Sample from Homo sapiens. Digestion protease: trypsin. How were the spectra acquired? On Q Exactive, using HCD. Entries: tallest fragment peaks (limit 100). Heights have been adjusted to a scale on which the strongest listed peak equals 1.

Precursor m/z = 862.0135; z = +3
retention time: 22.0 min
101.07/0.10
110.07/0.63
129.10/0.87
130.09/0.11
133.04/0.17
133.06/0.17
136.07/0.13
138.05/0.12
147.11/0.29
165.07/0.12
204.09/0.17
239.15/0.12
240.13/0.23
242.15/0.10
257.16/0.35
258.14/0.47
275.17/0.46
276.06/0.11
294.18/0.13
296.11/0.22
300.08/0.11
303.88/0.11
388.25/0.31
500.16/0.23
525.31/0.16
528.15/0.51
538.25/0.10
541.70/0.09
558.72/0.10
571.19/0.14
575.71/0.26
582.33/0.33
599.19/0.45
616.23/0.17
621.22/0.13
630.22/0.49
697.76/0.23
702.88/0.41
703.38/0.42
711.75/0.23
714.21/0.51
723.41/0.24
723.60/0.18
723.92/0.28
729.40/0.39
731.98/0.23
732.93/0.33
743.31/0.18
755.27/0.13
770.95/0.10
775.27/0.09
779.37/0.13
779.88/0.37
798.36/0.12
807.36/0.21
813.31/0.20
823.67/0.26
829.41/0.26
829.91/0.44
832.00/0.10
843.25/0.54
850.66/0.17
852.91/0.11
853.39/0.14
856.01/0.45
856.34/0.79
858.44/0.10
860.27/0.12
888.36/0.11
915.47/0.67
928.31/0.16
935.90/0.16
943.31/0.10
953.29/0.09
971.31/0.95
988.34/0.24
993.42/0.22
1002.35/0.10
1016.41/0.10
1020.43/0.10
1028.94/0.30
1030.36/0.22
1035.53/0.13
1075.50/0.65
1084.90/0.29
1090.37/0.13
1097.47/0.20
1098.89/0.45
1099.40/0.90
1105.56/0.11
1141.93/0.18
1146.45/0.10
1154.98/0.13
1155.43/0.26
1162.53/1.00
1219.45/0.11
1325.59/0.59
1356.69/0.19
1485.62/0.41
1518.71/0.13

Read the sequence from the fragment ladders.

A neutral mass of 2583.019 Da follows from the precursor at m/z 862.0135 with charge 3+.

y ions read from the C-terminal end; the starting point is water plus a proton (19.018):
y1 147.11: +128.09 = K
y2 275.17: +128.06 = Q
y3 388.25: +113.08 = L/I
y4 525.31: +137.06 = H
y5 582.33: +57.02 = G
y6 729.40: +147.07 = F
y7 858.44: +129.04 = E
y8 915.47: +57.03 = G
y9 1075.50: +160.03 = C(+57.02)
y10 1162.53: +87.03 = S
y11 1325.59: +163.06 = Y
y12 1485.62: +160.03 = C(+57.02)
Going from the last y ion to the whole peptide (MH+): 1098.41 = an unread stretch

The b series is read from the N-terminus and starts from a proton (1.007):
b2 276.06: +275.05 = a gap (could be C(+57.02) + D, in either order)
b4 528.15: +252.09 = a gap (could be D + H, in either order)
b5 599.19: +71.04 = A
b6 714.21: +115.02 = D
b7 843.25: +129.04 = E
b8 971.31: +128.06 = Q
b9 1099.40: +128.09 = K

So far the sequence reads [275.05 Da][252.09 Da]ADEQKC[Carbamidomethyl]YSC[Carbamidomethyl]GEFGHLQK, with masses in place of the unread parts. Read L as L or I.

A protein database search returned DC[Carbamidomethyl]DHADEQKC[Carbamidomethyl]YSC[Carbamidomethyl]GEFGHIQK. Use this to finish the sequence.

DC[Carbamidomethyl] weighs 275.058, for the gap of 275.05.
DH weighs 252.086, for the gap of 252.09.
Its calculated mass is 2583.021 Da, and the precursor gives 2583.019.

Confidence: very strong
Matched peaks: 101.07 = imm Q | 110.07 = imm H | 129.10 = y1-H2O | 130.09 = y1-NH3 | 133.04 = imm C(cam) | 136.07 = imm Y | 147.11 = y1 | 242.15 = int IQ | 257.16 = y2-H2O | 258.14 = y2-NH3 | 275.17 = y2 | 276.06 = b2 | 388.25 = y3 | 500.16 = a4 | 525.31 = y4 | 528.15 = b4 | 538.25 = y9++ | 541.70 = b9-NH3++ | 571.19 = a5 | 582.33 = y5 | 599.19 = b5 | 621.22 = b10-H2O++ | 630.22 = b10++ | 711.75 = b11++ | 714.21 = b6 | 729.40 = y6 | 731.98 = y18+++ | 743.31 = y12++ | 755.27 = b12++ | 798.36 = y13-H2O++ | 807.36 = y13++ | 823.67 = y20+++ | 843.25 = b7 | 856.01 = prec-H2O+++ | 856.34 = prec-NH3+++ | 858.44 = y7 | 915.47 = y8 | 928.31 = b15++ | 935.90 = y15++ | 953.29 = b8-H2O | 971.31 = b8 | 993.42 = y16++ | 1020.43 = y17-NH3++ | 1028.94 = y17++ | 1030.36 = b17++ | 1075.50 = y9 | 1090.37 = b18-NH3++ | 1097.47 = y18++ | 1098.89 = b18++ | 1099.40 = b9 | 1154.98 = y19++ | 1155.43 = b19++ | 1162.53 = y10 | 1219.45 = b20++ | 1325.59 = y11 | 1485.62 = y12